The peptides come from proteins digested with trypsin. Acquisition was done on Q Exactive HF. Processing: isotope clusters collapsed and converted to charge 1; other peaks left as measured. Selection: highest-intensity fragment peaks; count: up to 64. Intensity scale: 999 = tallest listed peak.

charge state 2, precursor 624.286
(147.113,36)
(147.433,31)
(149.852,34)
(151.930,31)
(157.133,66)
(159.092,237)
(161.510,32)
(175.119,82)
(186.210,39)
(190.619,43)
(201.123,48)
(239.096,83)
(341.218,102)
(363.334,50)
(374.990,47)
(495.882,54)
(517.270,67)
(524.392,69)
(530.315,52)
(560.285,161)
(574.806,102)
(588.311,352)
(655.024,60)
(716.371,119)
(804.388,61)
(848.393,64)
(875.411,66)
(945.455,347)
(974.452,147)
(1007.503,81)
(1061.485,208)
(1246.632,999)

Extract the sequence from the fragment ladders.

In neutral form, the 2+ precursor at m/z 624.286 has a mass of 1246.557 Da.

The y series goes from the C-terminus, and its starting value is water plus a proton (19.018):
y1 175.119: +156.101 = R
y? 517.270: +342.151 = unidentified residues
y? 588.311: +71.041 = A
y? 716.371: +128.060 = Q
y? 974.452: +258.081 = possibly E + E
y? 1061.485: +87.033 = S
Intact peptide (MH+) less the final y ion: 186.08 = W

Together the steps give WS<gap 258.081>QA<gap 342.151>R, with each open stretch written as its mass.

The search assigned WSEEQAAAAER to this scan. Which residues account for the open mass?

EE weighs 258.085, for the gap of 258.081.
AAAE weighs 342.154, for the gap of 342.151.
Its calculated mass is 1246.558 Da, and the precursor gives 1246.557.

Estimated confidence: near certain, 99%
Interpreted peaks: W immonium 159.092 | y1 175.119 | y5 517.270 | y6 588.311 | y7 716.371 | y9 974.452 | y10 1061.485